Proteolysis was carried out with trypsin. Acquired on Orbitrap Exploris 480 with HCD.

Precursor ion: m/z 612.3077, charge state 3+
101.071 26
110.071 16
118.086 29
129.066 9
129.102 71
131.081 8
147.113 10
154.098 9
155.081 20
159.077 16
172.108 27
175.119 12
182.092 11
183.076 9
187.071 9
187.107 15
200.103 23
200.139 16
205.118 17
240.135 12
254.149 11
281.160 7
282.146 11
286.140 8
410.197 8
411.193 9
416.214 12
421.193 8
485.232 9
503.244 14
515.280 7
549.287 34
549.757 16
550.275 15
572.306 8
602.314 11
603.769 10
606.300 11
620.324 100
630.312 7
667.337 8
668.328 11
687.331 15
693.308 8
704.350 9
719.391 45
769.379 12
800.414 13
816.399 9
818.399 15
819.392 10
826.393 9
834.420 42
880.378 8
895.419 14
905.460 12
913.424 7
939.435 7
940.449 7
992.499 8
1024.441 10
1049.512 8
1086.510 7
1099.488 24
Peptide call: QAVEKETGSADVAKTDSV
Reliability: very high, 99%
Formula: C75H127N21O32
Theoretical neutral mass: 1833.8956 Da
Mass error: +3.1 ppm
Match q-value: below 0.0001
Residues the ladder does not order: Q1-A2, V3-E4, K5-T7, T15-D16
Assignments: y1 118.086, y2 205.118, y4 421.193, y5 549.287, y6 620.324, y7 719.391, y8 834.420, y9 905.460, y10 992.499, y11 1049.512, y14++ 704.350, y16++ 818.399, b2 200.103, y2-H2O 187.107, y6-H2O 602.314, b2-H2O 182.092, b2-NH3 183.076, b3-H2O 281.160, b3-NH3 282.146, b4-NH3 411.193, b6-H2O 667.337, b6-NH3 668.328, b7-NH3 769.379, b8-NH3 826.393, b9-NH3 913.424, b11-NH3 1099.488, b11-H2O++ 549.757, a1 101.071, a2 172.108, prec-H2O+++ 606.300, int(TG-CO) 131.081, int(TG) 159.077, int(AD) 187.071, int(AK) 200.139, int(ADV) 286.140, int(KETG) 416.214